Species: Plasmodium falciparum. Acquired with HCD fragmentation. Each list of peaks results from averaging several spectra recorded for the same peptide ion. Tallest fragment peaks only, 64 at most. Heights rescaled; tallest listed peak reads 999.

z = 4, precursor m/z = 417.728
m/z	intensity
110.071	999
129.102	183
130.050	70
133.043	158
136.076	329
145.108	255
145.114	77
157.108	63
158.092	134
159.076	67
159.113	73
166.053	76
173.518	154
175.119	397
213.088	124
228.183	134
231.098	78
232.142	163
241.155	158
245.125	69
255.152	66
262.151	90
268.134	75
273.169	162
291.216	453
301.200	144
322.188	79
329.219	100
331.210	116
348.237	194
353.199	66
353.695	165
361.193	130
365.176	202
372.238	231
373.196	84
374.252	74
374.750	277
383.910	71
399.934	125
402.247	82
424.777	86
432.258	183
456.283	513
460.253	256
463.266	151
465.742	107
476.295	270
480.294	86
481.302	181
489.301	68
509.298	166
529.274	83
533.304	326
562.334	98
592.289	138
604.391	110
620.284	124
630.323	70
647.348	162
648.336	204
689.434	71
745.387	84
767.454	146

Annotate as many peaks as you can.
H immonium 110.071, C(cam) immonium 133.043, Y immonium 136.076, whole tag 145.108, b1 232.142, y1 291.216, b2 331.210, y4^2+ 374.750, y2-NH3 402.247, a3 432.258, y5^2+ 456.283, b3 460.253, y3 476.295, a4 592.289, b4 620.284

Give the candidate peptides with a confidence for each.
(itraq4)-SVEC(cam)HYK(itraq4)GQK(itraq4) (0.99)

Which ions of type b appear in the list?
b1, b2, b3 and b4.